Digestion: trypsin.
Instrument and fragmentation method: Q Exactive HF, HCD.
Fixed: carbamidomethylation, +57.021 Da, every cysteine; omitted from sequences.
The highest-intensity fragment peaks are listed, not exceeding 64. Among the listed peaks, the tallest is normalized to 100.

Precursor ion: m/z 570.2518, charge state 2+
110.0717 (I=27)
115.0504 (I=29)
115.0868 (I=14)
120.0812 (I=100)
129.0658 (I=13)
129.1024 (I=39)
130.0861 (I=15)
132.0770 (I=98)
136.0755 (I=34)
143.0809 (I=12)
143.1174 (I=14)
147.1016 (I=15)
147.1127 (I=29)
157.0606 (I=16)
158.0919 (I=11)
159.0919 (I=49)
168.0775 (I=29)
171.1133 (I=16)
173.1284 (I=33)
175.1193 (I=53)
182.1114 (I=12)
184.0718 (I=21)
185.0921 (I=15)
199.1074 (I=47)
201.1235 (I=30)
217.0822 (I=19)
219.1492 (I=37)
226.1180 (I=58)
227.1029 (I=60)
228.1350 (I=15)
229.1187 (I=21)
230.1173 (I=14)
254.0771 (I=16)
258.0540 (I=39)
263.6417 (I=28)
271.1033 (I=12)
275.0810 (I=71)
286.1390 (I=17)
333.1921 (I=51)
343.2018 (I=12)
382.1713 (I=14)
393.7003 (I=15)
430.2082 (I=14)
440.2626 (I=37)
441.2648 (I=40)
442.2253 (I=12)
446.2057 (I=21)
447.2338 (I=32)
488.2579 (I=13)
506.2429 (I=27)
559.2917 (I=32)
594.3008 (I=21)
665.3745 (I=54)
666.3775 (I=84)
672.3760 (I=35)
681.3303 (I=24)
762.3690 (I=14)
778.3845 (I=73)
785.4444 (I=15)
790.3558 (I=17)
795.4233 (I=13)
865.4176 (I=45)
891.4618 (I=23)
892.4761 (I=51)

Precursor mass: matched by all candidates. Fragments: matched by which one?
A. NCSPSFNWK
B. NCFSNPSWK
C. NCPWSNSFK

Best fit: A

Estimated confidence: 99%
Annotated peaks: y1 147.1127; y2 333.1921; y3 447.2338; y4 594.3008; y5 681.3303; y6 778.3845; y7 865.4176; b2 275.0810; y1-H2O 129.1024; y1-NH3 130.0861; y3-NH3 430.2082; b2-NH3 258.0540; int PSFN 446.2057; immonium F 120.0812; immonium W 159.0919